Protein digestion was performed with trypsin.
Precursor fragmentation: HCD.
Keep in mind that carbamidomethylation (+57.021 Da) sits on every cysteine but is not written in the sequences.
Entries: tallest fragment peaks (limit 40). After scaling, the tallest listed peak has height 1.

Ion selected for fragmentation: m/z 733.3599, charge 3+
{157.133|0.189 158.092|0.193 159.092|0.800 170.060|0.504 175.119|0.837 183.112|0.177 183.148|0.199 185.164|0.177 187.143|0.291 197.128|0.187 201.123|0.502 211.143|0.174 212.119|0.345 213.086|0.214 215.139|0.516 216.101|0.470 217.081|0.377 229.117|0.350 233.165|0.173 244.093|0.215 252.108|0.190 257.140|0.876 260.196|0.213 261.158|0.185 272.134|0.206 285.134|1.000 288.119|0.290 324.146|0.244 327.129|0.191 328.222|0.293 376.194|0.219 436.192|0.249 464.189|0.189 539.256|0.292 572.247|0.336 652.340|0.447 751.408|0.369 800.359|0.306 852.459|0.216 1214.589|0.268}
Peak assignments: 285.134 -> b2, 257.140 -> a2, 175.119 -> y1, 652.340 -> y5, 751.408 -> y6, 572.247 -> b5, 800.359 -> b7, 539.256 -> y4, 288.119 -> int. SEA, 1214.589 -> y10, 376.194 -> y3, 272.134 -> y2-NH3, 158.092 -> y1-NH3, 327.129 -> int. PDN, 464.189 -> int. PDNH
Top candidate: HFSEAIDLAPDNHVLYSNR
Confidence: high
Mods: none
Monoisotopic mass: 2197.0552 Da
Mass error: +1.2 ppm
Matched intensity: 45%
Backbone bonds with an ion: 9 of 18
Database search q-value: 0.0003
Precursor neutral mass: 2197.058 Da